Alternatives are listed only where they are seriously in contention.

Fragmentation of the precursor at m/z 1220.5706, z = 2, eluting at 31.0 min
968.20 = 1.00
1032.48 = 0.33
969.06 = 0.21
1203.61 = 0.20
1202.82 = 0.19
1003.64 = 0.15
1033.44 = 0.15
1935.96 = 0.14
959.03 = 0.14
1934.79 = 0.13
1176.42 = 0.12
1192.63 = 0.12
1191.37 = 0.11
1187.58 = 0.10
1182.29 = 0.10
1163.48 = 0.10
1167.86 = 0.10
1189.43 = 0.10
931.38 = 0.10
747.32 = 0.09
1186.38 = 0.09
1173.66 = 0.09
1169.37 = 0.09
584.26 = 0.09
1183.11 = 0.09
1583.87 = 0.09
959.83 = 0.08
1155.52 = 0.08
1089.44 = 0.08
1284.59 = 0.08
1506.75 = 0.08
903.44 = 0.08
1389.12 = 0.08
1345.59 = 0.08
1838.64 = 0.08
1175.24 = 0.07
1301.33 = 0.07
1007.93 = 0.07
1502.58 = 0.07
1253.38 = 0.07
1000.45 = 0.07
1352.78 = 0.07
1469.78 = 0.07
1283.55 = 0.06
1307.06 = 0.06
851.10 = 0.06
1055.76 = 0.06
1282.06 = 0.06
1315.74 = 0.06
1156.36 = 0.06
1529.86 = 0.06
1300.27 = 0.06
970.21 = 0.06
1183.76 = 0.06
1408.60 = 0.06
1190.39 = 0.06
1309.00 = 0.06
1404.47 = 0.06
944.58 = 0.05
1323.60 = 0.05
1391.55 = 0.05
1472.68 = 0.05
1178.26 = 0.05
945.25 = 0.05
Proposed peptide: EAAYAPPASGNQNHPGMYPVSGPK (0.90)
PTMs: none
Calculated mass: 2439.1277 Da
Intensity explained: 39%
Backbone bonds with an ion: 7 of 23
Species: Mus musculus
Stretches of unproven order: E1-Y4, P6-Q12, P15-M17, P19-K24
Ion assignments:
- y6, 584.26
- y7, 747.32
- y19-H2O++, 959.03
- y19++, 968.20
- y20++, 1003.64
- y10, 1032.48
- y10 isotope, 1033.44
- y11, 1169.37
- b13-H2O, 1253.38
- y12, 1283.55
- b14-NH3, 1391.55
- b14, 1408.60
- b18-H2O, 1838.64
- y19, 1934.79
- y19 isotope, 1935.96

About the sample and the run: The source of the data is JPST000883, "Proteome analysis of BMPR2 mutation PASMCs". Taxonomy: Mus musculus. Sample details: material: pulmonary artery smooth muscle cells; genotype: BMPR2 mutant, PERK conditional knockout; treatment: hypoxia. Cleavage enzyme: trypsin. What were the spectra measured on? Orbitrap Fusion ETD. Fragment masses are of low resolution, good to about 0.5 m/z.